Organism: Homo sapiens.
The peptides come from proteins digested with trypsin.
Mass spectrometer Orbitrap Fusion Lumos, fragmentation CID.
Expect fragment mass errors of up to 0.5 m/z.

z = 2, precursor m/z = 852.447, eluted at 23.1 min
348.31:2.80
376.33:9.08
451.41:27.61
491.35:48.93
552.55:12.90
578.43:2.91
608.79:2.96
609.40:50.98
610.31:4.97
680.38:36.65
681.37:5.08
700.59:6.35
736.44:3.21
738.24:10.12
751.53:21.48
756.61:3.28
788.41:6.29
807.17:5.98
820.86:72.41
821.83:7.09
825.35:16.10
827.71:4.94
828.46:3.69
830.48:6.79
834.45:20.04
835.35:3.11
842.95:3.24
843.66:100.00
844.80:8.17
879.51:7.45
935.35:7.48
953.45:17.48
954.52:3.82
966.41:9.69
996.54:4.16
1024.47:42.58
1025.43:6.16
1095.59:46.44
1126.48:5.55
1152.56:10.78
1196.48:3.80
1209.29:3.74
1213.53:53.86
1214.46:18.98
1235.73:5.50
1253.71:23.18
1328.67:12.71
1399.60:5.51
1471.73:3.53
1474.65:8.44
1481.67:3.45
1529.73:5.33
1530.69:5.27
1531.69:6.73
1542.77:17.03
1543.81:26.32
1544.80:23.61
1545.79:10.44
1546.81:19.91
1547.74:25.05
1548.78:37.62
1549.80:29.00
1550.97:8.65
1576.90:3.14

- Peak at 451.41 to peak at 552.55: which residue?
  The spacing of 101.14 matches threonine (T), whose residue mass is 101.05.

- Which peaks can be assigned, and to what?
  y1 +K(+304.21) = 451.41, y2 +T = 552.55, y3 +G = 609.40, y4 +A = 680.38, y5 +A = 751.53, y6 +Q = 879.51, y7 +S = 966.41, y8 +C(+57.02) = 1126.48, y9 +S = 1213.53, y10 +D = 1328.67, b1 +(+304.21)-A = 376.33, b2 +D = 491.35, b3 +S = 578.43, b4 +C(+57.02) = 738.24, b5 +S = 825.35, b6 +Q = 953.45, b7 +A = 1024.47, b8 +A = 1095.59, b9 +G = 1152.56, b10 +T = 1253.71, y9-NH3 = 1196.48, b6-H2O = 935.35, b10-H2O = 1235.73, a1 = 348.31, a7 = 996.54, prec-H2O(2+) = 843.66, y3 iso1 = 610.31, y4 iso1 = 681.37, b6 iso1 = 954.52, b7 iso1 = 1025.43, y9 iso1 = 1214.46

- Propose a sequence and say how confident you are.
  (+304.21)-ADSC(+57.02)SQAAGTK(+304.21)
Conf.: 99%

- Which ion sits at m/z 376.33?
  Peak m/z 376.33 -> b1: the first residue (A), charge 1+.

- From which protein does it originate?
  Splicing factor, arginine/serine-rich 19 (SCAF1, Q9H7N4), residues 947 to 957.

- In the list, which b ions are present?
  b1, b2, b3, b4, b5, b6, b7, b8, b9 and b10.

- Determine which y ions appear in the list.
  y1, y2, y3, y4, y5, y6, y7, y8, y9 and y10.